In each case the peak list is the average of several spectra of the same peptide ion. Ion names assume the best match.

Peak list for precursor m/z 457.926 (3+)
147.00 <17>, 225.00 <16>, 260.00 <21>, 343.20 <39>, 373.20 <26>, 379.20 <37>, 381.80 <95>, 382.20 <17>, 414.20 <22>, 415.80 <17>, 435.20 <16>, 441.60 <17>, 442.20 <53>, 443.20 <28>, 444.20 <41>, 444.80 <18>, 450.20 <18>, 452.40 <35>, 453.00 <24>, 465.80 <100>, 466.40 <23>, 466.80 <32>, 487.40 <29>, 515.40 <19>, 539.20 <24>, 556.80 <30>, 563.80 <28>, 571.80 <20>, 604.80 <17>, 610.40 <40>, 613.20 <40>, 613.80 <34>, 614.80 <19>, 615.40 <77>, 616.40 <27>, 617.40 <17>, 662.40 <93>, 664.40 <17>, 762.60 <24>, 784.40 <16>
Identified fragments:
y1: 147.00
y2: 260.00
b3: 343.20
y3: 373.20
b7(2+): 379.20
y6(2+): 381.80
b4: 442.20
y8(2+): 465.80
y4: 487.40
y9(2+): 515.40
b5: 539.20
b10(2+): 556.80
y10(2+): 571.80
b6: 610.40
b11(2+): 613.20
y5: 615.40
y5 isotope: 616.40
y6: 762.60
Interpretation: NDLVPAFQNLLK [99%]
PTMs: none | Elemental formula: C63H102N16O18 | Calculated mass: 1370.7558 Da | Share of listed intensity explained: 56% | Bonds covered: 10 of 11 | Order not shown by the fragments: N1-D2

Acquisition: The sample is from Danio rerio. The spectra were recorded with CID fragmentation. Fragments were measured at unit resolution, so match them within 0.5 m/z.